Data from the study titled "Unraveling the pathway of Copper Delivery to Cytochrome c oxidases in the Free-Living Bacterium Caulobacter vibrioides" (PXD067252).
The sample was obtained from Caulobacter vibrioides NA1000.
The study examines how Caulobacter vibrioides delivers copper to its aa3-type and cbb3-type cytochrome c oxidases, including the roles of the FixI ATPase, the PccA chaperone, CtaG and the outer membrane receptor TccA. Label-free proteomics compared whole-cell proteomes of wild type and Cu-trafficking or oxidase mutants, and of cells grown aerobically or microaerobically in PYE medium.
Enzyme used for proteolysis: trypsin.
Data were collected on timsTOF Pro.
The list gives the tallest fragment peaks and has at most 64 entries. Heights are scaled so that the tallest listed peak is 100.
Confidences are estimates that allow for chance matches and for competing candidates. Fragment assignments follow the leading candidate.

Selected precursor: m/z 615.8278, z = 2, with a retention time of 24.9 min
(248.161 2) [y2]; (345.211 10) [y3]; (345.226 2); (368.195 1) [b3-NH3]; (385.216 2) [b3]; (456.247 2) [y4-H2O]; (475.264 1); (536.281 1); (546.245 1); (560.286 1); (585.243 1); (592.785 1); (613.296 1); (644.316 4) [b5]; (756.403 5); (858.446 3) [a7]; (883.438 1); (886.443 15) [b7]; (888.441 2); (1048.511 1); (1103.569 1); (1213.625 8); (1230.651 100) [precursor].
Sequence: RLDC(cam)VLEPTK
Match probability: 0.90
Mods: carbamidomethylation on C4
Elemental formula: C52H91N15O17S
Precursor mass error: -2.2 ppm
Bond coverage: 4 of 9
Protein: site-specific DNA-methyltransferase (adenine-specific) (CCNA_00656, A0A0H3C6A9)
Protein positions: 38-47
Species: Caulobacter vibrioides
Measured neutral mass: 1229.641 Da
Order not shown by the fragments: R1-D3, C4-V5, L6-E7, T9-K10